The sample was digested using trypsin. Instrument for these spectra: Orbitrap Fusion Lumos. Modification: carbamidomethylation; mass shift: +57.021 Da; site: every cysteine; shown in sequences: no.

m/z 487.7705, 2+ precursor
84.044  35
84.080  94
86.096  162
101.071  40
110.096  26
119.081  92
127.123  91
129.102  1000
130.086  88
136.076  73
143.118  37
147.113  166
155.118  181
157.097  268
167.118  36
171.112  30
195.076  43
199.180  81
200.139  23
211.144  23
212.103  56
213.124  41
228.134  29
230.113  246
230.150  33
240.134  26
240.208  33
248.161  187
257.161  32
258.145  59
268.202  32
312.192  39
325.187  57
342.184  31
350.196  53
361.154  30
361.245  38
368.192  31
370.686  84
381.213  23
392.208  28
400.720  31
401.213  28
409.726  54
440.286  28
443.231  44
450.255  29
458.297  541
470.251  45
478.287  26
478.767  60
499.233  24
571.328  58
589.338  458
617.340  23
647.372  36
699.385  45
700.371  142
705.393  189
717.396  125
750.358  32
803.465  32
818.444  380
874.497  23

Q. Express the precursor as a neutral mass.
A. The m/z less the proton mass (1.00728), all multiplied by 2, is 973.526 Da.

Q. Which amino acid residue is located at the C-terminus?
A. Lysine, written K.

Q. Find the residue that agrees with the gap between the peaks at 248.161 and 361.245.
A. Subtraction gives 113.084, which matches the residue mass of leucine or isoleucine (L/I) (113.084).

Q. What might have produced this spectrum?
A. GVTQMPLTK, 99%

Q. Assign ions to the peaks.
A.
84.044 → immonium Q-NH3
84.080 → immonium K-NH3
86.096 → immonium L/I
101.071 → immonium Q
129.102 → a2
130.086 → y1-NH3
147.113 → y1
157.097 → b2
211.144 → internal-PL
212.103 → internal-TQ-H2O
230.113 → internal-TQ
230.150 → a3
240.134 → b3-H2O
248.161 → y2
258.145 → b3
312.192 → internal-PLT
342.184 → internal-MPL
350.196 → y6-H2O²⁺
361.154 → internal-TQM
361.245 → y3
368.192 → b4-H2O
400.720 → y7-H2O²⁺
401.213 → y7-NH3²⁺
409.726 → y7²⁺
440.286 → y4-H2O
443.231 → internal-MPLT
450.255 → y8-H2O²⁺
458.297 → y4
478.767 → parent-H2O²⁺
499.233 → b5-H2O
571.328 → y5-H2O
589.338 → y5
699.385 → y6-H2O
700.371 → y6-NH3
717.396 → y6
818.444 → y7
Probable co-eluting peptide: VAGVGVSVTGK (2+), giving b2 171.112, b3 228.134, y7 647.372, y9 803.465, y10 874.497